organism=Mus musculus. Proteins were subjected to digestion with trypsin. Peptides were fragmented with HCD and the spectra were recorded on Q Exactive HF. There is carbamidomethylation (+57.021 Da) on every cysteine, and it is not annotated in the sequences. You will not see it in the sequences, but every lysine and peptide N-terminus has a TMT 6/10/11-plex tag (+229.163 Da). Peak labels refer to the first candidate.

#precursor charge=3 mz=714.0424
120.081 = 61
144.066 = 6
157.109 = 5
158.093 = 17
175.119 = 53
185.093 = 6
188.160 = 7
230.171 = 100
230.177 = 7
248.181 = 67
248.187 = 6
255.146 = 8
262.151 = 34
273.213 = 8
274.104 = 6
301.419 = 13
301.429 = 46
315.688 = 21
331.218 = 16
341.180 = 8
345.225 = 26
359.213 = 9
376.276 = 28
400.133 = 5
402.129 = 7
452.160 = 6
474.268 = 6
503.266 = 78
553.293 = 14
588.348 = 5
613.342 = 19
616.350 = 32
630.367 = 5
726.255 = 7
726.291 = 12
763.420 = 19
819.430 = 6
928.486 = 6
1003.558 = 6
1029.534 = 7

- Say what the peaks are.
  - imm(F), 120.08
- y1-H2O, 157.11
- y1-NH3, 158.09
- y1, 175.12
- tag ion, 230.17
- y5^2+, 315.69
- b1, 331.22
- y3, 345.23
- y4, 474.27
- b3, 503.27
- y5-NH3, 613.34
- b4, 616.35
- y5, 630.37
- b5, 763.42
- y14^2+, 819.43
- y8-NH3, 928.49
- y9-NH3, 1029.53

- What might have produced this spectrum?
  * TGDIFTTETSIDREGLR	99%

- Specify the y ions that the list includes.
  y1, y3, y4, y5 and y14.